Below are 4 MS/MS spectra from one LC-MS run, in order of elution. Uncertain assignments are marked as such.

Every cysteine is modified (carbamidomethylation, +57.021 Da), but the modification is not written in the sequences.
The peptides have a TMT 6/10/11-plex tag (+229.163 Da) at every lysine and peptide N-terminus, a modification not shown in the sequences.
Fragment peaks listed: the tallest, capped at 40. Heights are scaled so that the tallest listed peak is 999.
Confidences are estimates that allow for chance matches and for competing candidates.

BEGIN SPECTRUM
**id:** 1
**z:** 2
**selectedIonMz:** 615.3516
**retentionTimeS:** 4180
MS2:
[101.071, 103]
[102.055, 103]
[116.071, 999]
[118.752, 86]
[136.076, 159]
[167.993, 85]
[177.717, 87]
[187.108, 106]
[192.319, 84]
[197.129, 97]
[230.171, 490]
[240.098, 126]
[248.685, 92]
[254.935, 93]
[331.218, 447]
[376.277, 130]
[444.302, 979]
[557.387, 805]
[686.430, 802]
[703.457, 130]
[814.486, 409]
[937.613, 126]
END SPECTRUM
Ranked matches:
1. TLLEQLDAP picked at isotope +1 [0.99]
Protein match: Pre-mRNA-processing factor 40 homolog A (prpf40a, Q7ZUE4)
Species: Danio rerio
Peak labels: 116.071 [y1]; 187.108 [y2]; 331.218 [b1]; 444.302 [b2]; 557.387 [b3]; 686.430 [b4]; 814.486 [b5]; 101.071 [imm Q]; 102.055 [imm E]; 230.171 [tag ion]

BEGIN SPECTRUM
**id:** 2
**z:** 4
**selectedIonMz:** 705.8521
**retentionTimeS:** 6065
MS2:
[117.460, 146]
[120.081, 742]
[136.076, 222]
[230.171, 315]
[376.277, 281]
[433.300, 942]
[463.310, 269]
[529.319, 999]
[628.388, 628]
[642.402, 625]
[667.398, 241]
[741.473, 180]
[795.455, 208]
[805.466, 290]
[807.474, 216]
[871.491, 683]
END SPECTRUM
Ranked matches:
1. LADLYTDASCLTWEGEGFQGK picked at isotope +1 [0.90]
Protein match: Nuclear transport factor 2 (nutf2l, Q6DC81)
Species: Danio rerio
Peak labels: 376.277 [y1]; 433.300 [y2]; 529.319 [b3]; 642.402 [b4]; 805.466 [b5]; 120.081 [imm F]; 136.076 [imm Y]; 230.171 [tag ion]

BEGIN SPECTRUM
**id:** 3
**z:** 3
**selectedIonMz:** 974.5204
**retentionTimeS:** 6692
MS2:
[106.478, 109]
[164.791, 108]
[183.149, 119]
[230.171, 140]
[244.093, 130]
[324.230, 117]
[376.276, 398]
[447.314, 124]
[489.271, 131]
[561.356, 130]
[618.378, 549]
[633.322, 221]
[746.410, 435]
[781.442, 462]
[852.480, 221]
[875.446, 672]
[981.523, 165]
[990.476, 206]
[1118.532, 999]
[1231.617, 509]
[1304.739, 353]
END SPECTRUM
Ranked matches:
1. MQGSLEDQIIAANP(ox)LLEAYGNAK picked at isotope +1 [0.99]
Peak labels: 376.276 [y1]; 447.314 [y2]; 561.356 [y3]; 618.378 [y4]; 781.442 [y5]; 852.480 [y6]; 981.523 [y7]; 489.271 [b2]; 633.322 [b4]; 746.410 [b5]; 875.446 [b6]; 990.476 [b7]; 1118.532 [b8]; 1231.617 [b9]; 244.093 [int(DQ)]; 230.171 [tag ion]

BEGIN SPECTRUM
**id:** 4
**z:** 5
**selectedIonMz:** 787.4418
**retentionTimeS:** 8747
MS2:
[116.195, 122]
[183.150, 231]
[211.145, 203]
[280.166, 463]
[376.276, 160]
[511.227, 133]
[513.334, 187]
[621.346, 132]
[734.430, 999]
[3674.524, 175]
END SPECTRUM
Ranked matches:
1. DIYLPVTVPINPDGTFTIDKDFLSWIHK picked at isotope +1 [0.60]
Peak labels: 376.276 [y1]; 513.334 [y2]; 621.346 [b3]; 734.430 [b4]; 183.150 [int(LP-CO)]; 211.145 [int(LP)]

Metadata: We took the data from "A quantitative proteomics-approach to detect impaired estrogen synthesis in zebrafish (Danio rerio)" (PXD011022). The analysed material came from Danio rerio. Digestion protease: trypsin. Analysis was carried out on Q Exactive.